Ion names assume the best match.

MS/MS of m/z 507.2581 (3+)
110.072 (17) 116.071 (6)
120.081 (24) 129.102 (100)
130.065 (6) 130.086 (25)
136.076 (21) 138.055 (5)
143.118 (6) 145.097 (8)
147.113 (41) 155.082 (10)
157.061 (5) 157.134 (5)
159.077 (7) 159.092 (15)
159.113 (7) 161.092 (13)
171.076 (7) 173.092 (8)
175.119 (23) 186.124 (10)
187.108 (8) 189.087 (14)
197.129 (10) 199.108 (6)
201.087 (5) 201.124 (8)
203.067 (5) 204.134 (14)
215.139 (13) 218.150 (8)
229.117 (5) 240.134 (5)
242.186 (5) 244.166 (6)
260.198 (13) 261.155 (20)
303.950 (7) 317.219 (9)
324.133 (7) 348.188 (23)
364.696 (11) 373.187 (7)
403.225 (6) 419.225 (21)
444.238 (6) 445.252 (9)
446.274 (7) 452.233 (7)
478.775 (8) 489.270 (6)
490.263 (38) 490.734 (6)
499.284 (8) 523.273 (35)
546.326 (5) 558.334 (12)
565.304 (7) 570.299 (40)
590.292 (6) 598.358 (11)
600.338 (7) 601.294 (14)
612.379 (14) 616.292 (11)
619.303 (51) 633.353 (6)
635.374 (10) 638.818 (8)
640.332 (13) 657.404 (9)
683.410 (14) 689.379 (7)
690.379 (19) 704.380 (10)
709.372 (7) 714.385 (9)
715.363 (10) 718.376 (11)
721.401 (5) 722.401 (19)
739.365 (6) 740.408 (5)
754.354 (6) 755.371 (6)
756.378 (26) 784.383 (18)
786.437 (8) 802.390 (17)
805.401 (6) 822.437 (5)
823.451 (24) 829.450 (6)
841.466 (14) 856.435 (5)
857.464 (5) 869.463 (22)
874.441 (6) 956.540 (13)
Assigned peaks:
147.113  y1 +K
204.134  y2 +G
261.155  y3 +G
348.188  y4 +S
419.225  y5 +A
490.263  y6 +A
619.303  y7 +E
718.376  y8 +V
805.401  y9 +S
203.067  b2 +SD
616.292  b6
715.363  b7 +V
802.390  b8 +S
129.102  y1-H2O
130.086  y1-NH3
186.124  y2-H2O
187.108  y2-NH3
601.294  y7-H2O
784.383  b8-H2O
Peptide: SDGKIDVSVEAASGGK (99%)
Modified residues: none | Elemental formula: C62H106N18O26 | Error: -0.1 ppm

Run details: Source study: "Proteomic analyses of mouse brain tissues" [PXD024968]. Sample species: Mus musculus. Cleavage enzyme: trypsin. Spectra were acquired by HCD fragmentation; the instrument was Q Exactive HF.